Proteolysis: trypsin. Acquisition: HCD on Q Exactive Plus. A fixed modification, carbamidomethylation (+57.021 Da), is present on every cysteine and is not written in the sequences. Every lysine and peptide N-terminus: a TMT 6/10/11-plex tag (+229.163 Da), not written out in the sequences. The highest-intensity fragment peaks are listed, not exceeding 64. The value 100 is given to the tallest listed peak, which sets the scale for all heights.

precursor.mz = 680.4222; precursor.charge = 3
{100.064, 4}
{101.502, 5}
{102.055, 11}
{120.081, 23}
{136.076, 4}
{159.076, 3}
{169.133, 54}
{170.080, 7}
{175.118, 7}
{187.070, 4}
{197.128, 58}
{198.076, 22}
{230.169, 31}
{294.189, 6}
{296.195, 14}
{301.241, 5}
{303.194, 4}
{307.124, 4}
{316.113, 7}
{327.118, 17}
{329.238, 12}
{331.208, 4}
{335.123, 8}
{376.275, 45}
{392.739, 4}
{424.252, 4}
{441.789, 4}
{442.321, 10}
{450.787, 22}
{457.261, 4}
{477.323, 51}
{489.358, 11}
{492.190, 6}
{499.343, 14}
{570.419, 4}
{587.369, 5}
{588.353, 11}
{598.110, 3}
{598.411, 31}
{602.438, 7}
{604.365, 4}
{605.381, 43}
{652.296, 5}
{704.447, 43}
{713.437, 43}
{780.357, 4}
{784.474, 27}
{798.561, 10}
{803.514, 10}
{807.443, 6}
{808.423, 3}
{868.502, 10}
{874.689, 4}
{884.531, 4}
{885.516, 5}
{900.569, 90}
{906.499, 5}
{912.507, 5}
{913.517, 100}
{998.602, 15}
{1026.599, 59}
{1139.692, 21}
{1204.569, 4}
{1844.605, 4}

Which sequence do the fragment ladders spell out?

Precursor (3+) at m/z 680.4222: neutral mass 2038.245 Da.

Series: y; read from: C-terminus; start: water plus a proton (19.018):
y1 376.275: +357.257 = K(+229.16)
y2 477.323: +101.048 = T
y3 605.381: +128.058 = Q
y4 704.447: +99.066 = V
y5 803.514: +99.067 = V
y6 900.569: +97.055 = P
Step from the final y ion to the whole peptide (MH+): 1138.68 = an unresolved gap

From a start of one proton (1.007), the b ions read from the N-terminal end:
b1 329.238: +328.231 = V with the terminal +229.16
b2 442.321: +113.083 = L/I
b3 499.343: +57.022 = G
b4 598.411: +99.068 = V
b5 713.437: +115.026 = perhaps D
b6 784.474: +71.037 = A
b7 913.517: +129.043 = E
b8 1026.599: +113.082 = L/I
b9 1139.692: +113.093 = L/I

These singly charged ions give only part of the sequence: VLGV[gap 115.026]AELLPVVQTK. Read L as L or I.

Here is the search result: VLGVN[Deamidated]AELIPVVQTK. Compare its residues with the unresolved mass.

115.026: N[Deamidated], 115.027 by calculation
The whole peptide comes to 2038.244 Da, against 2038.245 measured.

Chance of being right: 0.99
Interpreted peaks: E immonium (102.055), int(N[Deamidated]A-CO) (159.076), int(PV-CO) (169.133), int(N[Deamidated]A) (187.070), int(PV) (197.128), whole tag (230.169), y3-H2O²⁺ (294.189), int(PVV) (296.195), a1 (301.241), y3²⁺ (303.194), int(N[Deamidated]AE) (316.113), b1 (329.238), y1 (376.275), int(PVVQ) (424.252), b2 (442.321), y6²⁺ (450.787), y2 (477.323), b3 (499.343), a4 (570.419), y3-H2O (587.369), y3-NH3 (588.353), b4 (598.411), y3 (605.381), y4 (704.447), b5 (713.437), b6 (784.474), y5 (803.514), a7 (885.516), y6 (900.569), b7 (913.517), a8 (998.602), b8 (1026.599), b9 (1139.692)